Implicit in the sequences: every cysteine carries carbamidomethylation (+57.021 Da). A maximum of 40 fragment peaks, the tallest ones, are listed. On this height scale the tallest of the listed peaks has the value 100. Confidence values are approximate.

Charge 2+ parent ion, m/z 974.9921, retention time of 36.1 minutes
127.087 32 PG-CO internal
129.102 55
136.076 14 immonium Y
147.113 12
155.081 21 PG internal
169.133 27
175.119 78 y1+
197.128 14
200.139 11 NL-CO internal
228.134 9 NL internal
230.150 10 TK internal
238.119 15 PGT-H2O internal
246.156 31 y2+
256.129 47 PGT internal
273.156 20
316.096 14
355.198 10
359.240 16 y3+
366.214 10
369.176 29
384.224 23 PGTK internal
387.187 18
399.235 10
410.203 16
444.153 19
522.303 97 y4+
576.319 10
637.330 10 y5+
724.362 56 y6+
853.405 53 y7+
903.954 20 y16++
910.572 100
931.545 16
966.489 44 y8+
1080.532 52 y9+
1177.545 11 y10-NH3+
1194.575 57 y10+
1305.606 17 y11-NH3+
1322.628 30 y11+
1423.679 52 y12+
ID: (+43.01)-VPGTKTQNNLESDYLAR, probability 0.98
Modified residues: carbamylation on the N-terminus; Elemental formula: C82H133N25O30; Theoretical neutral mass: 1947.9650 Da; Matched intensity: 68%; Backbone bonds with an ion: 13 of 16; Measured neutral mass: 1947.970 Da; Order taken from the database: P2-K5

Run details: The analysed material came from Homo sapiens. Experimental condition: clinical group: histologically normal; time: adult; material: CD4+ T cells; extract: SDS-PAGE gel protein fractionation; method: gel fractionation, LTQ Orbitrap Velos; fraction: 36. Proteins were subjected to digestion with trypsin. The method of fragmentation was HCD.